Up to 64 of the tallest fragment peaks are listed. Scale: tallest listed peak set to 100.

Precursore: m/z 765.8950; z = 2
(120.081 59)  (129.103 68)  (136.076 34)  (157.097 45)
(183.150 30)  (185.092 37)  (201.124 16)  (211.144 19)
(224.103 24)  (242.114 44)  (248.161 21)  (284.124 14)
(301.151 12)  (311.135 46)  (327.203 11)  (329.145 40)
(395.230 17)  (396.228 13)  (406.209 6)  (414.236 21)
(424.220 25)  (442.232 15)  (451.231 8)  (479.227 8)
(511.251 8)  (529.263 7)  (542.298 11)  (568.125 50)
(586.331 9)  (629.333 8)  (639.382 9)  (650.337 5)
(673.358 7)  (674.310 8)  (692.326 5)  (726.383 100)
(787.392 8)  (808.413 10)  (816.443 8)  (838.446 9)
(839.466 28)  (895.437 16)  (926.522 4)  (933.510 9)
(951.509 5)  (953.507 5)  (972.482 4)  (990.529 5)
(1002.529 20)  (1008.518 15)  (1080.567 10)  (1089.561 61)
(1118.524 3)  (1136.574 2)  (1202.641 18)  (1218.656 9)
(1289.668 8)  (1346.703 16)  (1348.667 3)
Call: SPGSISYLPSFFTK
Confidence in the match: firm
PTMs: none
Chemical formula: C73H107N15O21
Cleavages seen: 11 of 13
Protein: Nuclear receptor corepressor 1 (Ncor1, Q60974)
Measured neutral mass: 1529.775 Da
Order not shown by the fragments: S1-P2, T13-K14
Ions assigned:
248.161,y2
395.230,y3
542.298,y4
629.333,y5
726.383,y6
839.466,y7
1002.529,y8
1089.561,y9
1202.641,y10
1289.668,y11
1346.703,y12
185.092,b2
242.114,b3
329.145,b4
442.232,b5
529.263,b6
692.326,b7
1136.574,b11
129.103,y1-H2O
224.103,b3-H2O
311.135,b4-H2O
424.220,b5-H2O
511.251,b6-H2O
674.310,b7-H2O
787.392,b8-H2O
157.097,a2
301.151,a4
414.236,a5
183.150,int LP-CO
201.124,int SI
211.144,int LP
479.227,int PSFF
120.081,Imm-F
136.076,Imm-Y

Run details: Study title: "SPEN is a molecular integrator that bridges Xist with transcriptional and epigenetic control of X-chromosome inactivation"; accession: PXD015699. The sample was prepared from Mus musculus. Experimental condition: material: nuclear extract; extract: GFP-trap immunoprecipitate. Cleaved with trypsin. Recorded with HCD fragmentation (instrument: Q Exactive HF-X).